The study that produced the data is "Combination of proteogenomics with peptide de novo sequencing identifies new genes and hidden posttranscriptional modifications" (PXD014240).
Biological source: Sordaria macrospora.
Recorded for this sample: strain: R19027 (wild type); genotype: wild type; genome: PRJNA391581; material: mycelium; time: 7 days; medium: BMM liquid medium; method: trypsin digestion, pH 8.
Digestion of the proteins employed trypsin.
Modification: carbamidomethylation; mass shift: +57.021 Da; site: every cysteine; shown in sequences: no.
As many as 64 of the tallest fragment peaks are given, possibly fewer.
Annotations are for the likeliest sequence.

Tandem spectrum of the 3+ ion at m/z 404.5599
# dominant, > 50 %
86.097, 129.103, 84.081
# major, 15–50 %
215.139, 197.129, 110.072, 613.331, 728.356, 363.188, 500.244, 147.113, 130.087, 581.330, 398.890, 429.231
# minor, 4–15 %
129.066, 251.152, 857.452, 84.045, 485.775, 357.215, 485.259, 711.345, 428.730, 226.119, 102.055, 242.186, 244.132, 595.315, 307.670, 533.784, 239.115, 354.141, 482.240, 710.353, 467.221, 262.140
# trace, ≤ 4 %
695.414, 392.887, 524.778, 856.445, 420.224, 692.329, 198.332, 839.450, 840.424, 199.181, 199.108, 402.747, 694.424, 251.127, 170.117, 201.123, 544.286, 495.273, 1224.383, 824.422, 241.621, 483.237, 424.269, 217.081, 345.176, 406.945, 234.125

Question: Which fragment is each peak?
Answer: 147.11 = y(1) +K, 262.14 = y(2) +D, 363.19 = y(3) +T, 500.24 = y(4) +H, 613.33 = y(5) +L, 728.36 = y(6) +D, 856.45 = y(7) +K, 428.73 = y(7)++, 129.10 = y(1)-H2O, 130.09 = y(1)-NH3, 244.13 = y(2)-H2O, 345.18 = y(3)-H2O, 482.24 = y(4)-H2O, 241.62 = y(4)-H2O++, 595.32 = y(5)-H2O, 710.35 = y(6)-H2O, 581.33 = b(5)-H2O, 102.06 = a(1), 215.14 = a(2), 217.08 = internal-TD, 239.12 = internal-HT, 242.19 = internal-IK, 251.15 = internal-LH, 354.14 = internal-HTD, 357.22 = internal-IKD, 84.05 = imm E-H2O, 84.08 = imm K-NH3, 86.10 = imm L/I, 110.07 = imm H

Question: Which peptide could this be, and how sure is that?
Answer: EIIKDLHTDK, very strong, 99%

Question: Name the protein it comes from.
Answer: nicotinate phosphoribosyltransferase (SMACR_01330, A0A8S8ZW58), residues 318 to 327.

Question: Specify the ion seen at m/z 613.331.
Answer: m/z 613.331 = y(5); the last 5 residues (LHTDK), charge 1+.